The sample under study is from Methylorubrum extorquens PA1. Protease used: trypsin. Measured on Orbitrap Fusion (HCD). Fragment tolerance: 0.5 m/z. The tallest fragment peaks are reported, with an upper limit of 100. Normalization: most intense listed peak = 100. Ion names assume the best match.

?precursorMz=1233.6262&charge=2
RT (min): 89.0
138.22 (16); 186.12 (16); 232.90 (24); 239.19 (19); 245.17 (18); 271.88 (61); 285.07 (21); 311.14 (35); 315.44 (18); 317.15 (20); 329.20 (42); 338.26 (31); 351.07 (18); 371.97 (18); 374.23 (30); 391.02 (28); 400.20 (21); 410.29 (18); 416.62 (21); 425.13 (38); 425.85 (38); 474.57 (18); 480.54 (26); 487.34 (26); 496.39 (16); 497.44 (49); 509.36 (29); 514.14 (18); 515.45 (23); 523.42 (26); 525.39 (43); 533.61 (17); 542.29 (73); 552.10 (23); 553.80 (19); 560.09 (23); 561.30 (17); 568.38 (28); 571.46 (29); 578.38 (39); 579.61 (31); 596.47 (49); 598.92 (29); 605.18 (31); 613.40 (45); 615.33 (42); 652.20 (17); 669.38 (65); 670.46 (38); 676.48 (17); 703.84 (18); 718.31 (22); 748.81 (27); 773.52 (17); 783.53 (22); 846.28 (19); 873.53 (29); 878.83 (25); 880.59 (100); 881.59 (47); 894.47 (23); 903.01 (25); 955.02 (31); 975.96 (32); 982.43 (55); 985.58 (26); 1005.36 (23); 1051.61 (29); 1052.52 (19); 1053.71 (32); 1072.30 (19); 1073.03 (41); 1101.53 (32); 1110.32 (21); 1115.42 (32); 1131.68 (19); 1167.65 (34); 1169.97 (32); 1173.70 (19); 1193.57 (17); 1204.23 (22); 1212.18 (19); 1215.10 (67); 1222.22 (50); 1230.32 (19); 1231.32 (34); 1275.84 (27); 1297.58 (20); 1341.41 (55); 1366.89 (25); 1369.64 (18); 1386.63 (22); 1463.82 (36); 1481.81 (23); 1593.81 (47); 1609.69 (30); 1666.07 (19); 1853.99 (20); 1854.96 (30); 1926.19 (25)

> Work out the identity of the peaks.
y6 at 669.38; y7 at 783.53; y8 at 880.59; y10 at 1052.52; y11 at 1167.65; y15 at 1593.81; y17 at 1853.99; b3 at 329.20; b5 at 542.29; b6 at 613.40; b8 at 873.53; b3-H2O at 311.14; y8 isotope at 881.59

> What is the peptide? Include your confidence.
NLTNVAPYLIEADATPNPGGWPR [99%]